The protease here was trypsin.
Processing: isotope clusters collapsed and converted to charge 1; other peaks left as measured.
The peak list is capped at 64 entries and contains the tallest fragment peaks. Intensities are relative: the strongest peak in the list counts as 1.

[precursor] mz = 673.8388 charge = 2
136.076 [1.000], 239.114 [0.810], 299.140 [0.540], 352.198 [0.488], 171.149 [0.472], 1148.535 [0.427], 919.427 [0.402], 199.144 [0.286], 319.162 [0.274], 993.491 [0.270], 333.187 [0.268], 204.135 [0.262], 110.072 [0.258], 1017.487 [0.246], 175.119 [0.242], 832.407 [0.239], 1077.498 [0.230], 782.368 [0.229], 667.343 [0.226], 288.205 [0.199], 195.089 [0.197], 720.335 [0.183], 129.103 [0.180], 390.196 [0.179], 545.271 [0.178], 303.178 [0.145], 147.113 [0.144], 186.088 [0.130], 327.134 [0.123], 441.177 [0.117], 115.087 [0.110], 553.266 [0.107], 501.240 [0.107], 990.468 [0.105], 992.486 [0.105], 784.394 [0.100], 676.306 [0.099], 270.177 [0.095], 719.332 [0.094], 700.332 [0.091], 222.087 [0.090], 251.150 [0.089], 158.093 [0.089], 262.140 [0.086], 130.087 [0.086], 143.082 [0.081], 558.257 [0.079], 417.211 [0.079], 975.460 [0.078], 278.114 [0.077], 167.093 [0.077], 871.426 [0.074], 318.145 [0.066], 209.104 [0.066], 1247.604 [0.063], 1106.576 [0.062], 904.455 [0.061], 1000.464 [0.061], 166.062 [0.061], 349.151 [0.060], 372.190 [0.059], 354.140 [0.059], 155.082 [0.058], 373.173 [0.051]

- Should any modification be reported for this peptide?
  Nope.

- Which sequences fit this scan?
  VVASAHDSYELR
Match confidence: 99%
Alternative assignments: none

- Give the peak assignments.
  m/z 175.119: y1
m/z 288.205: y2
m/z 667.343: y5
m/z 782.368: y6
m/z 919.427: y7
m/z 990.468: y8
m/z 1077.498: y9
m/z 1148.535: y10
m/z 1247.604: y11
m/z 199.144: b2
m/z 158.093: y1-NH3
m/z 171.149: a2
m/z 110.072: imm. H
m/z 136.076: imm. Y

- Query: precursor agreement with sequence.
  Taking 673.8386 as the calculated m/z, the error equals +0.3 ppm.